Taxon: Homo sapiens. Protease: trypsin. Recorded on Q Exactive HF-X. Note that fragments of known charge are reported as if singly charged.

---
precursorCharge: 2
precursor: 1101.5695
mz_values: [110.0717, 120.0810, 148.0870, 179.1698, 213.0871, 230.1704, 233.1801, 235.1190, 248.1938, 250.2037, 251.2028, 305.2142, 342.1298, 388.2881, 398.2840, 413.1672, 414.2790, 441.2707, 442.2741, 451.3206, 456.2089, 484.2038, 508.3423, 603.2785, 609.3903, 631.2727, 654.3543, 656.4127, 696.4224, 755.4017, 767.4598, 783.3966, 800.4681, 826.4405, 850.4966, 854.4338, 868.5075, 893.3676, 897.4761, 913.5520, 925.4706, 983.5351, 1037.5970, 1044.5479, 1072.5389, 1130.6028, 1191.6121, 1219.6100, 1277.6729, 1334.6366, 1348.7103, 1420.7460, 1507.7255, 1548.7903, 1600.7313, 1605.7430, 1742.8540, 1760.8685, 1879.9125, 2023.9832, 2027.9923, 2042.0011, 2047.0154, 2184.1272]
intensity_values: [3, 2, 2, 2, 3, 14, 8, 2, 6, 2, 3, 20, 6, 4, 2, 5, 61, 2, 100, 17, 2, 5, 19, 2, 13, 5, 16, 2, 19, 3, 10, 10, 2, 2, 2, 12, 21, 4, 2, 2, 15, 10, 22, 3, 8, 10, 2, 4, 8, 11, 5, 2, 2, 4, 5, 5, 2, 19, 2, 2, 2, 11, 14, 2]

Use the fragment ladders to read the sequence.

Precursor at m/z 1101.5695 and 2+, hence neutral mass 2201.124 Da.

Reading the y ions from the C-terminus, with water plus a proton (19.018) as the start:
y1 451.3206: +432.3028 = K(+304.21)
y2 508.3423: +57.0217 = G
y3 609.3903: +101.0480 = T
y4 696.4224: +87.0321 = S
y5 767.4598: +71.0374 = A
y6 868.5075: +101.0477 = T
y7 983.5351: +115.0276 = D
y8 1130.6028: +147.0677 = F
y9 1277.6729: +147.0701 = F
y10 1348.7103: +71.0374 = A
y12 1548.7903: +200.0800 = a gap, perhaps A + E
y14 1760.8685: +212.0782 = a gap, perhaps D + P
Last y ion to whole peptide (MH+): 441.26 = H with the terminal +304.21

The b-ion series, read from the N-terminus, with a start of 1.007 (one proton):
b1 442.2741: +441.2668 = H with the terminal +304.21
b3 654.3543: +212.0802 = a gap, perhaps D + P
b4 783.3966: +129.0423 = E
b5 854.4338: +71.0372 = A
b6 925.4706: +71.0368 = A
b7 1072.5389: +147.0683 = F
b8 1219.6100: +147.0711 = F
b9 1334.6366: +115.0266 = D

From these steps alone: [TMTpro]-H[gap 212.0802]EAAFFDTASTGK[TMTpro].

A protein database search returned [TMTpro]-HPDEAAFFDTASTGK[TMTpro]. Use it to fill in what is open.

PD weighs 212.080, for the gap of 212.0802.
Calculated mass 2201.125 Da; observed 2201.124 Da.

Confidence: 99%
Explained peaks: 110.0717 H immonium, 120.0810 F immonium, 213.0871 PD internal, 305.2142 cleaved tag, 342.1298 PDE internal, 413.1672 PDEA internal, 414.2790 a1, 442.2741 b1, 451.3206 y1, 484.2038 PDEAA internal, 508.3423 y2, 609.3903 y3, 631.2727 PDEAAF internal, 654.3543 b3, 696.4224 y4, 755.4017 a4, 767.4598 y5, 783.3966 b4, 826.4405 a5, 850.4966 y6-H2O, 854.4338 b5, 868.5075 y6, 897.4761 a6, 925.4706 b6, 983.5351 y7, 1044.5479 a7, 1072.5389 b7, 1130.6028 y8, 1191.6121 a8, 1219.6100 b8, 1277.6729 y9, 1334.6366 b9, 1348.7103 y10, 1548.7903 y12, 1742.8540 y14-H2O, 1760.8685 y14